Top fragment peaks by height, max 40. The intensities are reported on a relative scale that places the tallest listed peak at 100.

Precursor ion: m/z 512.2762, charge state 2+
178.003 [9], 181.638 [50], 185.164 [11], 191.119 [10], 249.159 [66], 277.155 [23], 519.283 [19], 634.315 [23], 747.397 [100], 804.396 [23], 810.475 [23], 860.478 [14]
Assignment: YILDSLSGR
Confidence: 0.99
Molecular formula: C45H74N12O15
Theoretical neutral mass: 1022.5397 Da
Precursor error: -1.8 ppm
Share of listed intensity explained: 66%
Protein: Peroxisomal membrane protein PEX25 (PEX25, Q02969)
Position in protein: 78-86
Taxon: Saccharomyces cerevisiae
Observed mass: 1022.538 Da
Order not shown by the fragments: S5-R9
Fragment assignments: 519.283 y5, 634.315 y6, 747.397 y7, 860.478 y8, 277.155 b2, 249.159 a2

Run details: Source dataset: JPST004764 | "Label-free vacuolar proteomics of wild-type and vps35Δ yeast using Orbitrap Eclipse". The sample was prepared from Saccharomyces cerevisiae. Sample conditions: strain: BY4741; material: isolated vacuoles; genotype: wild type; time: stationary phase. The proteins were cleaved with trypsin. Setup: Orbitrap Eclipse, HCD.